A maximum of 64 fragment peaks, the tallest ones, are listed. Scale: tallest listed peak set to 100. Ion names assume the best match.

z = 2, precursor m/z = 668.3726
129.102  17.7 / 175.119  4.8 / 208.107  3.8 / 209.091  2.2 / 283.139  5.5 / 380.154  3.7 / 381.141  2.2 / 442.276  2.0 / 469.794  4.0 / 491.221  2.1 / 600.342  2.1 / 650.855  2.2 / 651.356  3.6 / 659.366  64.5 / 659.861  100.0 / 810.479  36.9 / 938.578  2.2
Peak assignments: y1 = 175.119; b2-H2O = 208.107; b2-NH3 = 209.091; b3 = 283.139; b4-H2O = 380.154; b4-NH3 = 381.141; y4 = 442.276; y9^2 = 469.794; y6 = 600.342; prec-H2O^2 = 659.366; prec-NH3^2 = 659.861; y8 = 810.479; y9 = 938.578
Candidate sequences: {"QPGDKPLASPAVR": 0.99}
Mods: none | Molecular formula: C58H98N18O18 | Theoretical neutral mass: 1334.7306 Da | Precursor mass error: -0.0 ppm | Intensity explained: 90% | Backbone bonds with an ion: 6 of 12 | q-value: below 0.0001 | Neutral mass: 1334.731 Da | Order not shown by the fragments: Q1-G3, P6-L7, A8-S9, P10-V12

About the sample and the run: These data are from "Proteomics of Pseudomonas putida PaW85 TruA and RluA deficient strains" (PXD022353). The sample is from Pseudomonas putida KT2440. The sample: strain: PaW85 (KT2440 isogenic); material: whole cells; genotype: wild type; medium: M9 glucose + casamino acids; time: mid-log phase. The peptides come from proteins digested with trypsin. MS used: LTQ Orbitrap XL.